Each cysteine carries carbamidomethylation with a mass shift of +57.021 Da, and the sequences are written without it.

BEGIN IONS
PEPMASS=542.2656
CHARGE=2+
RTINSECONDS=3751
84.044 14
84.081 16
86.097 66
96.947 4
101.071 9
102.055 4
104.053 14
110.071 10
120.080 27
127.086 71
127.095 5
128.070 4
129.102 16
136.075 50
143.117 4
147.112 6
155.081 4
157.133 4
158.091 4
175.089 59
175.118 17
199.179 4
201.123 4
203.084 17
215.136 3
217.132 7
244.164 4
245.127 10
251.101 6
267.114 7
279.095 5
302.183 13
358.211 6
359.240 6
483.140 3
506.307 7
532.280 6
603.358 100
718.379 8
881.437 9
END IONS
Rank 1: AMYDPFIAR
Match probability: 99%
Next best: nothing close
PTMs: none; Calculated monoisotopic mass: 1082.5219 Da; Precursor error: -4.8 ppm; Matched intensity: 68%; Bonds covered: 6 of 8; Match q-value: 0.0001; Order not fixed by the main ion series: A1-M2, I7-A8
Matched peaks: 86.097 = imm L/I | 104.053 = imm M | 120.080 = imm F | 136.075 = imm Y | 158.091 = y1-NH3 | 175.089 = a2 | 175.118 = y1 | 203.084 = b2 | 217.132 = internal PF-CO | 245.127 = internal PF | 251.101 = internal YD-CO | 279.095 = internal YD | 302.183 = y5++ | 358.211 = internal PFI | 359.240 = y3 | 506.307 = y4 | 603.358 = y5 | 718.379 = y6 | 881.437 = y7

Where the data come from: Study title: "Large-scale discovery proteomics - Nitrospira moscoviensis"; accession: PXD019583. organism=Nitrospira moscoviensis. Conditions of this sample: run type: fraction series; strain: M-1; genome: NZ_CP011801.1; material: cells; medium: NOB mineral salts medium with nitrite; setting: membrane bioreactor, steady state; extract: soluble protein fraction, high pH reversed-phase fractionated; fraction: high pH fraction 4. Proteins were cut into peptides with trypsin. Data were collected on Q Exactive.